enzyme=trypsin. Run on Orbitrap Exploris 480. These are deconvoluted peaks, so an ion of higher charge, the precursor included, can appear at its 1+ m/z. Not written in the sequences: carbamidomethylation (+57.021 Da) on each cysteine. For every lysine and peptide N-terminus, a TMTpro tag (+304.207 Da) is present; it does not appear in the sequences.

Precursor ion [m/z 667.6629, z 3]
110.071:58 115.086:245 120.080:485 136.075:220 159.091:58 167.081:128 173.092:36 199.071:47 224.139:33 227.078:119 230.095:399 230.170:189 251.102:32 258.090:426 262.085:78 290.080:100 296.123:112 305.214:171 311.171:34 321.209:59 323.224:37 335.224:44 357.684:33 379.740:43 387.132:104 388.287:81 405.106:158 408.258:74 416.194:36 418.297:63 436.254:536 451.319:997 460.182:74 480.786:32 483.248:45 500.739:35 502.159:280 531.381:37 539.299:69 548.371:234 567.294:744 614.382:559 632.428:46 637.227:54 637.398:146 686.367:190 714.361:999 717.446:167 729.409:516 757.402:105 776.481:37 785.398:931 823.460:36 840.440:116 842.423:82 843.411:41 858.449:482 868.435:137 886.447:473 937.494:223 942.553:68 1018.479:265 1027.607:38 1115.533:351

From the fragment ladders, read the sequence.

The precursor m/z of 667.6629 at charge 3+ translates to a neutral mass of 1999.967 Da.

y series, reading in from the C-terminus, initial value water plus a proton (19.018):
y1 451.319: +432.301 = K(+304.21)
y2 614.382: +163.063 = Y
y3 729.409: +115.027 = D
y4 858.449: +129.040 = E
y5 1018.479: +160.030 = C(+57.02)
y6 1115.533: +97.054 = P
From: last y ion; to: whole peptide (MH+); difference: 885.44 = residues not identified by this step

The b ions, taken from the N-terminus, build up from a proton (1.007):
b1 436.254: +435.247 = M with the terminal +304.21
b2 567.294: +131.040 = M
b3 714.361: +147.067 = F
b4 785.398: +71.037 = A
b5 886.447: +101.049 = T

matched_peptide = MMFATPCEDYK; calculated_mass = 1999.970 Da.

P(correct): 99%
Labelled peaks:
- y1, 451.319
- y2, 614.382
- y3, 729.409
- y4, 858.449
- y5, 1018.479
- y6, 1115.533
- b1, 436.254
- b2, 567.294
- b3, 714.361
- b4, 785.398
- b5, 886.447
- y4-H2O, 840.440
- y5-H2O++, 500.739
- b5-H2O, 868.435
- a1, 408.258
- a2, 539.299
- a3, 686.367
- a4, 757.402
- internal AT, 173.092
- internal PC-CO, 230.095
- internal PC, 258.090
- internal CE-CO, 262.085
- internal CE, 290.080
- internal PCE, 387.132
- internal CED, 405.106
- internal PCED, 502.159
- immonium F, 120.080
- immonium Y, 136.075
- intact tag, 305.214